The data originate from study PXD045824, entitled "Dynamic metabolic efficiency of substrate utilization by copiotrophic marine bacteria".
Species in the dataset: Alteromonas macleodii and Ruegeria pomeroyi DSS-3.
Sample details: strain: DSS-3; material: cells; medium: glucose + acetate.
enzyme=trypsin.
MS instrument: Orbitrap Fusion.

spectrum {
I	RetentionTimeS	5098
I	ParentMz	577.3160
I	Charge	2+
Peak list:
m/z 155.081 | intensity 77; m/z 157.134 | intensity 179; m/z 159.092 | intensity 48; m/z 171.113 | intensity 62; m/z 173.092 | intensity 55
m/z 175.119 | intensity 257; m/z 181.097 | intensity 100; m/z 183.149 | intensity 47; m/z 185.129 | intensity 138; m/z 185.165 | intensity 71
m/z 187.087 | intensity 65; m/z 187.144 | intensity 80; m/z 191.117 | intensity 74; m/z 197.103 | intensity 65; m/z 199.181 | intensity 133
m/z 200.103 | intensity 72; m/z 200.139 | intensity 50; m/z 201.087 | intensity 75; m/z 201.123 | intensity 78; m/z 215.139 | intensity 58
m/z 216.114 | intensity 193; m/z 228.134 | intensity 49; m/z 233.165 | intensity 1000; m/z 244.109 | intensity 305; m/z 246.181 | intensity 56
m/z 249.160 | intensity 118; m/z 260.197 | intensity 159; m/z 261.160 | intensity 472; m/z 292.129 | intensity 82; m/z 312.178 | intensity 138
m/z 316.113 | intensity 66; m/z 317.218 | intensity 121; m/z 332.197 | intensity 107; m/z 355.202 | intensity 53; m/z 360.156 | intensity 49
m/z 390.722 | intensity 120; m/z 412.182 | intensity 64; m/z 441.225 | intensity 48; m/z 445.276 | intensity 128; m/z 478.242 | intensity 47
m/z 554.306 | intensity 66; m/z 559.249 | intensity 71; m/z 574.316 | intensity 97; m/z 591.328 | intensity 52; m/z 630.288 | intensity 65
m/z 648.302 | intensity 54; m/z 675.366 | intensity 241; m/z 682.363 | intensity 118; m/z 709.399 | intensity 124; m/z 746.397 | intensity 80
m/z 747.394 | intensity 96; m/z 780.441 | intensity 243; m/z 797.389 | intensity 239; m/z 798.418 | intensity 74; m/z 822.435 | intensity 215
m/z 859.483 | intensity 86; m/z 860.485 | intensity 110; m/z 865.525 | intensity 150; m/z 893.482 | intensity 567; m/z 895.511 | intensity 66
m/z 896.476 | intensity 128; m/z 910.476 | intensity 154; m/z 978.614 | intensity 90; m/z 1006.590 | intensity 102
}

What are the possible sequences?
{"FLAFTEGAAVK": "99%"}

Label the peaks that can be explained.
246.181 -> y2 +VK, 317.218 -> y3 +A, 445.276 -> y5 +GA, 574.316 -> y6 +E, 675.366 -> y7 +T, 822.435 -> y8 +F, 261.160 -> b2 +FL, 332.197 -> b3 +A, 233.165 -> a2, 200.103 -> internal GAA

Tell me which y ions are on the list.
y2, y3, y5, y6, y7 and y8.

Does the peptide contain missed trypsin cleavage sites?
None were missed.

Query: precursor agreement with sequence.
Theoretical m/z = 577.3162, thus error = -0.4 ppm.

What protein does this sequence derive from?
3-dehydroquinate dehydratase (SPO1135, Q5LUB9, Ruegeria pomeroyi), residues 150 to 160.